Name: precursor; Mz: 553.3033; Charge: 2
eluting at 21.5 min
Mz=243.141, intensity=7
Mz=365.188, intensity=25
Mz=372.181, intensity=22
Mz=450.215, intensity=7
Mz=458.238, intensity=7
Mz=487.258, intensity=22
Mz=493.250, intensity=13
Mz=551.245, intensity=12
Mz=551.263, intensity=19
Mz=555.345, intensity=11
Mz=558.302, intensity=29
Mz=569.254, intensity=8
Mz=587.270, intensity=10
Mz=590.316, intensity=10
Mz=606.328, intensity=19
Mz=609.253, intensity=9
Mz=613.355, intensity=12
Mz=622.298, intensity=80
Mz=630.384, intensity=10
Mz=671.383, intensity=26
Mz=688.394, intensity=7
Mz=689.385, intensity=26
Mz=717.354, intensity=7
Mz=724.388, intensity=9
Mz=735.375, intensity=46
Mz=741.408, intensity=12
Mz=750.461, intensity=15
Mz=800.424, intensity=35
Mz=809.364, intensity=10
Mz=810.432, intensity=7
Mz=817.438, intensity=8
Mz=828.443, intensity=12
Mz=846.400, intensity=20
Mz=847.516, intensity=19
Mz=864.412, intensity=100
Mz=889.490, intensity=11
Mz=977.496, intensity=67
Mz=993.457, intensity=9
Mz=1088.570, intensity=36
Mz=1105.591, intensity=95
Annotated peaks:
y3	365.188
y4	493.250
y5	606.328
b5	613.355
y6-H2O	717.354
b6-NH3	724.388
y6	735.375
b6	741.408
b7-H2O	810.432
b7	828.443
y7-H2O	846.400
y7	864.412
y8	977.496
precursor	1105.591
Sequences that fit: {"KLEELQSMK": 0.99}
Modifications: none
Calculated monoisotopic mass: 1104.5849 Da
Mass error: +6.5 ppm
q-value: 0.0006
Source protein: Protein piccolo (PCLO, Q9Y6V0)
Measured neutral mass: 1104.592 Da

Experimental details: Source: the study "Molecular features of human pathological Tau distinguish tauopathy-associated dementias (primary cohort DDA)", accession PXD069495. Species sampled: Homo sapiens. Conditions of this sample: material: cerebral cortex; clinical group: chronic traumatic encephalopathy; extract: sarkosyl-insoluble fraction. The proteins were cleaved with trypsin. These spectra were measured on timsTOF Pro.